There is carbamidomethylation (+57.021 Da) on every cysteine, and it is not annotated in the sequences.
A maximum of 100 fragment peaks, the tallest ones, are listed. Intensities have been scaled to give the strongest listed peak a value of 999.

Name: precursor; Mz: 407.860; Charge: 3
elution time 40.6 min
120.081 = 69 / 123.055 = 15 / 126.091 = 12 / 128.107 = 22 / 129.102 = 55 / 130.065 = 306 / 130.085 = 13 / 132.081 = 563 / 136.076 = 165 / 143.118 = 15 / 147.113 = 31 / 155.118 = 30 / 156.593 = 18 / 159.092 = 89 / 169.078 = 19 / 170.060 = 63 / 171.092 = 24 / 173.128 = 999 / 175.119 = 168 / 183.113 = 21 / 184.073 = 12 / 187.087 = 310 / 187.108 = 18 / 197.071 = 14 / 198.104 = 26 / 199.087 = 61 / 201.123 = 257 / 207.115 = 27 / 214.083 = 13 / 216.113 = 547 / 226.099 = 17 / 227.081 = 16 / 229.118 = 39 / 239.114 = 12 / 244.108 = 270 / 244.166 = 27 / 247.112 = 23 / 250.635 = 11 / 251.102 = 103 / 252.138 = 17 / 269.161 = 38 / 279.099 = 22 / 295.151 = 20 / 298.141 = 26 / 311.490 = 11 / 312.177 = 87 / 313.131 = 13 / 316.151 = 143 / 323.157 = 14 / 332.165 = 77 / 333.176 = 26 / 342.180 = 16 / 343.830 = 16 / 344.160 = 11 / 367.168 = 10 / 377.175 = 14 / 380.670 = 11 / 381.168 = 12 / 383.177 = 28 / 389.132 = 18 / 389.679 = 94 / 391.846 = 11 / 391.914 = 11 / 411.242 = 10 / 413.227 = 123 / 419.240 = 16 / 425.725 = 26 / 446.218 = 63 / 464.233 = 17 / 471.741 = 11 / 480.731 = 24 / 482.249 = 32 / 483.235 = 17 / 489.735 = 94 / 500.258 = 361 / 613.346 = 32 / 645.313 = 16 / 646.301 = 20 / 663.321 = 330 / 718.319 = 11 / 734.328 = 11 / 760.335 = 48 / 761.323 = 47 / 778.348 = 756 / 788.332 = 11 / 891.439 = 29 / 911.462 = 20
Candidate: GWSLDYSTHR
How sure: 99%
PTMs: none
Chemical formula: C54H76N16O17
Calculated mass: 1220.5574 Da
Intensity explained: 71%
Bonds covered: 8 of 9
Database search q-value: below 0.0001
Precursor neutral mass: 1220.558 Da
Order not fixed by the main ion series: G1-W2
Marked peaks:
m/z 136.076: Imm-Y
m/z 156.593: y2++
m/z 159.092: Imm-W
m/z 173.128: internal SL-CO
m/z 175.119: y1
m/z 183.113: internal SL-H2O
m/z 201.123: internal SL
m/z 207.115: y3++
m/z 216.113: a2
m/z 226.099: b2-H2O
m/z 229.118: internal LD
m/z 239.114: internal TH
m/z 244.108: b2
m/z 250.635: y4++
m/z 251.102: internal YS
m/z 279.099: internal DY
m/z 295.151: y2-NH3
m/z 298.141: internal SLD-H2O
m/z 312.177: y2
m/z 313.131: b3-H2O
m/z 316.151: internal SLD
m/z 323.157: y5-H2O++
m/z 332.165: y5++
m/z 380.670: y6-H2O++
m/z 381.168: y6-NH3++
m/z 389.679: y6++
m/z 413.227: y3
m/z 446.218: y7++
m/z 480.731: y8-H2O++
m/z 482.249: y4-H2O
m/z 483.235: y4-NH3
m/z 489.735: y8++
m/z 500.258: y4
m/z 645.313: y5-H2O
m/z 646.301: y5-NH3
m/z 663.321: y5
m/z 760.335: y6-H2O
m/z 761.323: y6-NH3
m/z 778.348: y6
m/z 891.439: y7

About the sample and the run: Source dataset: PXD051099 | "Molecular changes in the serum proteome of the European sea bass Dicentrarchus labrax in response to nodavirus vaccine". Taxonomy: Dicentrarchus labrax. Sample details: material: blood serum. Enzyme used for proteolysis: trypsin. The instrument was Orbitrap Exploris 480.